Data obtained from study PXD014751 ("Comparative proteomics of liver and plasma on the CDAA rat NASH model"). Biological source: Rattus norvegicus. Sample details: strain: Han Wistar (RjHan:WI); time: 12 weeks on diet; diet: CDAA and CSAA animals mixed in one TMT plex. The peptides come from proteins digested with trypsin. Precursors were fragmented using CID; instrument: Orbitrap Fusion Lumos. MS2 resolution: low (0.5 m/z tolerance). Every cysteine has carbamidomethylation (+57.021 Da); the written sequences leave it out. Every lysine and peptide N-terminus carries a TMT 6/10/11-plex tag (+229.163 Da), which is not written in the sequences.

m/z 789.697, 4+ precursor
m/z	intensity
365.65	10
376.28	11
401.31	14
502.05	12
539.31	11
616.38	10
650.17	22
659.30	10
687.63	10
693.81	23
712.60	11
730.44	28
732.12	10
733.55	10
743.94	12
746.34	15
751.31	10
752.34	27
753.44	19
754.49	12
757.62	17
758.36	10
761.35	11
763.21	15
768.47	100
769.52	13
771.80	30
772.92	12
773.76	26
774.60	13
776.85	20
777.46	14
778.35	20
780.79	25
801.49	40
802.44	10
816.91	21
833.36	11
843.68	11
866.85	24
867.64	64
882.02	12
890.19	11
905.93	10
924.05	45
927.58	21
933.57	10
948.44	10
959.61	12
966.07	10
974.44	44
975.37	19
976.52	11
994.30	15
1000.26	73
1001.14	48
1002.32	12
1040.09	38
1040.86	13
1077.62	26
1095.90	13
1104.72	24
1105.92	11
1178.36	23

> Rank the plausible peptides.
1. ESVNAAFEMTLTEGNKLEKK, 99%

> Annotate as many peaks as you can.
- 376.28: y1
- 659.30: b4
- 730.44: b5
- 733.55: y2
- 801.49: b6
- 802.44: b6 isotope
- 867.64: y9 2+
- 924.05: y10 2+
- 948.44: b7
- 974.44: y11 2+
- 1040.09: y12 2+
- 1077.62: b8
- 1104.72: y13 2+
- 1178.36: y14 2+

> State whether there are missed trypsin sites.
Uncut after K16 and K19; total 2.

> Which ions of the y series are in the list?
y1, y2, y9, y10, y11, y12, y13 and y14.

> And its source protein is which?
Enoyl-CoA hydratase, mitochondrial (Echs1, P14604), residues 242 to 261.

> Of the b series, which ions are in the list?
b4, b5, b6, b7 and b8.